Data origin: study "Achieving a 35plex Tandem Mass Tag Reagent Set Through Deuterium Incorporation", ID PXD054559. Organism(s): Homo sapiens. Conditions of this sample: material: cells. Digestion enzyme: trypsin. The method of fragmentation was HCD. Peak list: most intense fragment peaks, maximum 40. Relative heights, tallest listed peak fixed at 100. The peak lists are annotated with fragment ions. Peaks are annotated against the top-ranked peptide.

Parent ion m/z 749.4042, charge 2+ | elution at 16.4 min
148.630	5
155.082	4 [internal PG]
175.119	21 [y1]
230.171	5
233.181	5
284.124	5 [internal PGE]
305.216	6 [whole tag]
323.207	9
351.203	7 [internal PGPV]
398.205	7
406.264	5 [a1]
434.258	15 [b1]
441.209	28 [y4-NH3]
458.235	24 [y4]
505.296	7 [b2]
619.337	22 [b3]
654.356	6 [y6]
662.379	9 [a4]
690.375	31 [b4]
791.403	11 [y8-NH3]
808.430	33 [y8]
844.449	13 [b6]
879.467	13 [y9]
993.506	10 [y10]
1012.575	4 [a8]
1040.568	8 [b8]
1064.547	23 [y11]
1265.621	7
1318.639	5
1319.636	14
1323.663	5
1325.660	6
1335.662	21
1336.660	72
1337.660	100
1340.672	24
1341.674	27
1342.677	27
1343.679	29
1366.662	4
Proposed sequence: [TMTpro]-EANAPGPVPGER
Match confidence: 99%
Could also be: none found
Mass error: +2.0 ppm | Explained intensity: 45% | Backbone bonds with an ion: 7 of 11 | Organism: Homo sapiens | Observed mass: 1496.794 Da | Stretches of unproven order: P5-G6, P7-V8, P9-E11